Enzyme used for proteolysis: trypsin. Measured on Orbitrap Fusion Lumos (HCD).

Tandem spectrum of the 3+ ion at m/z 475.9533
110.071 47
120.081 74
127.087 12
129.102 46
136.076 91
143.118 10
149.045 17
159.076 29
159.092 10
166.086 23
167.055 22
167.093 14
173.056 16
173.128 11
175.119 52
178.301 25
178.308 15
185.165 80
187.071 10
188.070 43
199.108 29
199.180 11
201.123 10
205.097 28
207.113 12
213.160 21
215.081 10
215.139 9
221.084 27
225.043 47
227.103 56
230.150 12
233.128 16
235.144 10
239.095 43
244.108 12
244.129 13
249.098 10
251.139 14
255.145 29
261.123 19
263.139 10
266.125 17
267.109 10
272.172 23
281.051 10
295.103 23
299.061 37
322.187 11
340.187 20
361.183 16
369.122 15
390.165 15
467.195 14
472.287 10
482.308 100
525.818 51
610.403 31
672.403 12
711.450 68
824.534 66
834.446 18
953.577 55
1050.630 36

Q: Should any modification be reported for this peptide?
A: None to report.

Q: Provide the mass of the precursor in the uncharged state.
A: 1424.838 Da, calculated as (m/z − 1.00728) × 3.

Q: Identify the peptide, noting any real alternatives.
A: LVYPELTKPIPR (0.99)

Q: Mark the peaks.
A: {"175.119": "y1", "272.172": "y2", "482.308": "y4", "610.403": "y5", "711.450": "y6", "824.534": "y7", "953.577": "y8", "1050.630": "y9", "525.818": "y9^2+", "213.160": "b2", "255.145": "y2-NH3", "185.165": "a2", "199.108": "int PE-CO", "215.139": "int LT", "227.103": "int PE", "230.150": "int TK", "233.128": "int YP-CO", "235.144": "int VY-CO", "261.123": "int YP", "263.139": "int VY", "340.187": "int PEL", "390.165": "int YPE", "136.076": "immonium Y"}

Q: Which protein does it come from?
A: 18 kDa Sin3-associated polypeptide (O3P69_020473, A0AAW0TLW4), residues 90 to 101.